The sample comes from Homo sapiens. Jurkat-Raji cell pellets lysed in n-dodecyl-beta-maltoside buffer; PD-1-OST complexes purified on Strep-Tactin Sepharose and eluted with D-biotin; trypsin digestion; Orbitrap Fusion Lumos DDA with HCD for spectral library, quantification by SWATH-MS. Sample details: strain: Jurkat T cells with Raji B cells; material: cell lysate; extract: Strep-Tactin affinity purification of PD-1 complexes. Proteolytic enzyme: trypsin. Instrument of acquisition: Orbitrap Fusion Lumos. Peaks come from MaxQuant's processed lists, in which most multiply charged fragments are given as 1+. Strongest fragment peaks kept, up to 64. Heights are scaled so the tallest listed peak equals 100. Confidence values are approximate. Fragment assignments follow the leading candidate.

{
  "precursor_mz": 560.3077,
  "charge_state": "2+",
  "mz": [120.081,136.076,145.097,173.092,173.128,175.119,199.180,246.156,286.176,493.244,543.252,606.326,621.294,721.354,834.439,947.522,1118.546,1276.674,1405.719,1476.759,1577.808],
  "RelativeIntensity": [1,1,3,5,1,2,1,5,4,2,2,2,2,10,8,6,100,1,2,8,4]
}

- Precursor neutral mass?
  Computed: 1118.601 Da. Method: (m/z − 1.00728) × 2.

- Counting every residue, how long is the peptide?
  10 residues long.

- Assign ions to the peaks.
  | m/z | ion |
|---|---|
| 493.244 | y4 |
| 606.326 | y5 +I |
| 721.354 | y6 +D |
| 834.439 | y7 +L |
| 947.522 | y8 +L |
| 173.092 | b2 +TA |
| 286.176 | b3 +L |
| 145.097 | a2 |

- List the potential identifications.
  1) TALLDISC[Carbamidomethyl]VK, 0.99